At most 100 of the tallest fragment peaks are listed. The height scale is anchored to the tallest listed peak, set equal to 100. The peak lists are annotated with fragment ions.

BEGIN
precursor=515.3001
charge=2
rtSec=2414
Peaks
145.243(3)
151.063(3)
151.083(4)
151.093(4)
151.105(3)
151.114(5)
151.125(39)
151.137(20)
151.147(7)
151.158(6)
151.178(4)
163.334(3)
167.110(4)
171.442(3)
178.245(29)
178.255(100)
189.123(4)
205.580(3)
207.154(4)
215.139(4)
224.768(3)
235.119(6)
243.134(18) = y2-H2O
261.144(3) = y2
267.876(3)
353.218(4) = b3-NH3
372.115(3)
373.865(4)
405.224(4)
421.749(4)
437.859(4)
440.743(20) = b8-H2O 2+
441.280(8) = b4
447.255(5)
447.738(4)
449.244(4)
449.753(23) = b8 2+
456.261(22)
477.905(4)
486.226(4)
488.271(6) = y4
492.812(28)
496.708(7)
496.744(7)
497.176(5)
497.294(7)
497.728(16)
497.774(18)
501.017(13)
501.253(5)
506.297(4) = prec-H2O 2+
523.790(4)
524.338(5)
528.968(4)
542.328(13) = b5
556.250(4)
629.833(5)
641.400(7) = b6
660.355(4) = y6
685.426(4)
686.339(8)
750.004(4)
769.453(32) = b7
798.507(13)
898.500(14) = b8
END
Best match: KLQATVQEL
P(correct): 0.99
Precursor mass error: -0.9 ppm | Share of listed intensity explained: 24% | Organism: Homo sapiens

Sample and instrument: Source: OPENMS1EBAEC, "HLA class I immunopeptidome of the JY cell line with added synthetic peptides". The specimen is from Homo sapiens. Conditions of this sample: strain: JY cell line. These peptides were analyzed without prior protease digestion. The experiment used CID for fragmentation.